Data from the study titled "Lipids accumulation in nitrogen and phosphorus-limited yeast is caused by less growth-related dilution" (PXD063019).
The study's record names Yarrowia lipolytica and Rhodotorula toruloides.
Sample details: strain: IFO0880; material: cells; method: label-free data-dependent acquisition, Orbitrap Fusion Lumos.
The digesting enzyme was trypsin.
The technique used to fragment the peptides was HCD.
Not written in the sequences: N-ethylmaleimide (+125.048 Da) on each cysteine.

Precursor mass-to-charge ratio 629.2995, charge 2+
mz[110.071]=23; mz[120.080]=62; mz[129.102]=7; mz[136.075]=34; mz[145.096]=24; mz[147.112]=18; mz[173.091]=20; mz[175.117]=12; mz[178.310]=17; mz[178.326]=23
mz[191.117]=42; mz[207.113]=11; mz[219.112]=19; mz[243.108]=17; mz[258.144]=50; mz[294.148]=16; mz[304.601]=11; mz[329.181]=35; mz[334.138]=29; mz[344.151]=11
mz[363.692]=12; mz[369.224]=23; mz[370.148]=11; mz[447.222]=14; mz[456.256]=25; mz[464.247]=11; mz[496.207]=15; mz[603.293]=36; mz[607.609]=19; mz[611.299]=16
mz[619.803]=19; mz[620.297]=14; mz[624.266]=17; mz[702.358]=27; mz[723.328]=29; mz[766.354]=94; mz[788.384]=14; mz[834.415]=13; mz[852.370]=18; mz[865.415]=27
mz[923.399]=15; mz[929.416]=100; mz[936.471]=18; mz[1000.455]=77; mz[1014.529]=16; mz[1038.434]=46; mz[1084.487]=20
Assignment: SGLAYYM[+15.9949]SPPR
Certainty: 99%
Theoretical neutral mass: 1256.5860 Da; Precursor mass error: -1.2 ppm
Peaks accounted for:
136.075 → imm(Y)
175.117 → y1
258.144 → b3
329.181 → b4
369.224 → y3
456.256 → y4
603.293 → y5
620.297 → prec-H2O 2+
702.358 → y6-CH4SO
766.354 → y6
865.415 → y7-CH4SO
929.416 → y7
1000.455 → y8